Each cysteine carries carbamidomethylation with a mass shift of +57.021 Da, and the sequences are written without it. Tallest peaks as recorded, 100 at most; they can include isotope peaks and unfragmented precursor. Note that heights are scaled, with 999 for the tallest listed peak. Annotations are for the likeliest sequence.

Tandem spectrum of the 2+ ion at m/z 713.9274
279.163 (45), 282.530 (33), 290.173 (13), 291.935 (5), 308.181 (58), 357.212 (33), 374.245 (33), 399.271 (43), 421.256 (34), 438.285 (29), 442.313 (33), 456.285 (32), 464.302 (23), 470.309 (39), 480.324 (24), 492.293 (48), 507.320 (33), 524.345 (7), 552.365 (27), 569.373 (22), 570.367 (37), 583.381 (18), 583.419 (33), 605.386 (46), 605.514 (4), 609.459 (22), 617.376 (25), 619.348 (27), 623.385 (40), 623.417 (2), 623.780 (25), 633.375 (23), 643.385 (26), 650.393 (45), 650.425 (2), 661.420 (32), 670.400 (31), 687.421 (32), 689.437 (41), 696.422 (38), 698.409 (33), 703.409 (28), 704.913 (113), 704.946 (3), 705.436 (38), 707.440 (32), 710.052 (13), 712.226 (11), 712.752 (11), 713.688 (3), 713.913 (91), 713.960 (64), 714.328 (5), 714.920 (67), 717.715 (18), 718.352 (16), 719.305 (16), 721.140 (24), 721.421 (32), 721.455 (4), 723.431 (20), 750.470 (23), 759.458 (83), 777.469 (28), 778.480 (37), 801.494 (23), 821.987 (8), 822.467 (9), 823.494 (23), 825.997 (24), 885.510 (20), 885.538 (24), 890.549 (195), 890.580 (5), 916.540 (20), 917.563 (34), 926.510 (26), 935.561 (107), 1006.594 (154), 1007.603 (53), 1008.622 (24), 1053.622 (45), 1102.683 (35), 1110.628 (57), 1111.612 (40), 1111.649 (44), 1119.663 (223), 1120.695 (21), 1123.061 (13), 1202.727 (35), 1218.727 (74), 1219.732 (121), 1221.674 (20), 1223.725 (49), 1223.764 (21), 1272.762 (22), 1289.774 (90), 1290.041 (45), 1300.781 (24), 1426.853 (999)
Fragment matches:
374.245  y4
650.393  y6 +IY
721.421  y7 +A
822.467  y8 +T
935.561  y9 +L
1006.594  y10 +A
1119.663  y11 +I
1218.727  y12 +V
1289.774  y13 +A
421.256  b4
492.293  b5 +A
605.386  b6 +L
777.469  b8 +TA
890.549  b9 +I
1053.622  b10 +Y
1110.628  b11 +G
1223.725  b12 +I
357.212  y4-NH3
917.563  y9-H2O
1272.762  y13-NH3
759.458  b8-H2O
464.302  a5
704.913  parent-H2O^2
1426.853  parent
1007.603  y10 13C
Best match: HAVIALTAIYGIGK
Chance of being right: 99%
Mass error: +4.1 ppm
Explained intensity: 56%
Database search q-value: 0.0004
Observed mass: 1425.840 Da
Stretches of unproven order: G13-K14

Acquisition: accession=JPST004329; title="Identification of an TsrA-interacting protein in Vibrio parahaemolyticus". The study asks how the small protein TsrA represses the type III secretion system 2 regulator VtrB in Vibrio parahaemolyticus. His-tagged TsrA on Ni-NTA beads was incubated with bacterial lysate, and a co-purifying band of about 17 kDa was cut from an SDS-PAGE gel and identified by LC-MS/MS. Sample conditions: organism: Vibrio parahaemolyticus; strain: RIMD2210633. Proteins were subjected to digestion with trypsin.